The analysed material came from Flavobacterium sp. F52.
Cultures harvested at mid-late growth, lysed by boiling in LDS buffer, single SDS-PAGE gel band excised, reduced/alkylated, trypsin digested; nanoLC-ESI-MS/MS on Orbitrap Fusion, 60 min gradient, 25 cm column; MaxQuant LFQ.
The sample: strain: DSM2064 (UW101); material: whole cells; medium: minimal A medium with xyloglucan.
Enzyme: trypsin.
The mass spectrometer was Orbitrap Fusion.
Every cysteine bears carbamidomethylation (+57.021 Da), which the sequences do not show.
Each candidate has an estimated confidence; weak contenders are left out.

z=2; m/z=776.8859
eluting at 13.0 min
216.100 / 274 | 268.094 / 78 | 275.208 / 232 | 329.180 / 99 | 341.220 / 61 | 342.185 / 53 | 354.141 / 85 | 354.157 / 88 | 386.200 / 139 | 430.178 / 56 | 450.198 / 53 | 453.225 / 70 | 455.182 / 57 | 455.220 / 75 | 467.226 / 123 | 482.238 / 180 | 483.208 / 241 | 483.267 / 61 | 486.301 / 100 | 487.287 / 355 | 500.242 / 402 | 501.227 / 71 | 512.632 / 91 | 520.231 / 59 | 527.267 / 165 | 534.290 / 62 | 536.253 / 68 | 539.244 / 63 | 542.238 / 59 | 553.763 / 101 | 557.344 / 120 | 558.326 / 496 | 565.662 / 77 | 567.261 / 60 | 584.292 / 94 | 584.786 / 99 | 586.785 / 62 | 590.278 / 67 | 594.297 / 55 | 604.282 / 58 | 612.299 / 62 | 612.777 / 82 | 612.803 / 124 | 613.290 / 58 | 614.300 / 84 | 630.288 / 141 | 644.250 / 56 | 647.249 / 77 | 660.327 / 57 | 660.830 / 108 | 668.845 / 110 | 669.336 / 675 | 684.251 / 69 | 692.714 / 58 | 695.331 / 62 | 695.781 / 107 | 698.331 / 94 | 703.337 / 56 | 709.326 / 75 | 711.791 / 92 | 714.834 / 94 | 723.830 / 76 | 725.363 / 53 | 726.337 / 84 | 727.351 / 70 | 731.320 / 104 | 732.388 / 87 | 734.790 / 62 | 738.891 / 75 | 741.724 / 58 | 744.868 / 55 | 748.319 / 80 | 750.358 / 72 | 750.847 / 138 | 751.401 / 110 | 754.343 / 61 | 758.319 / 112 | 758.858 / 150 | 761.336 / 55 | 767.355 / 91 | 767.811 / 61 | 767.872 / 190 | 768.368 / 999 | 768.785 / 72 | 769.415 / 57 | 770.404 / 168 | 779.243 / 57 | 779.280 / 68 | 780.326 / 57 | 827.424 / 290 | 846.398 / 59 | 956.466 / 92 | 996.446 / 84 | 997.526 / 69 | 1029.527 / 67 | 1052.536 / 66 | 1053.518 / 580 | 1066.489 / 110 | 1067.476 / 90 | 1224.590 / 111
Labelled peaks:
- 275.208: y_2
- 487.287: y_4
- 558.326: y_5
- 770.404: y_7
- 827.424: y_8
- 956.466: y_9
- 1053.518: y_10
- 527.267: y_10^2
- 584.292: y_11^2
- 1224.590: y_12
- 612.803: y_12^2
- 669.336: y_13^2
- 216.100: b_2
- 329.180: b_3
- 386.200: b_4
- 500.242: b_5
- 726.337: b_7
- 1066.489: b_11
- 604.282: y_12-17^2
- 660.327: y_13-18^2
- 660.830: y_13-17^2
- 482.238: b_5-18
- 709.326: b_7-17
- 695.331: b_14-17^2
- 767.872: p-18^2
- 768.368: p-17^2
Proposed peptide: SQIGNPEGPDAPN(deam)KK
Probability correct: 98%
Modifications: deamidation on N13
Molecular formula: C65H105N19O25
Precursor mass error: +2.8 ppm
Bonds covered: 10 of 14
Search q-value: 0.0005
Measured neutral mass: 1551.757 Da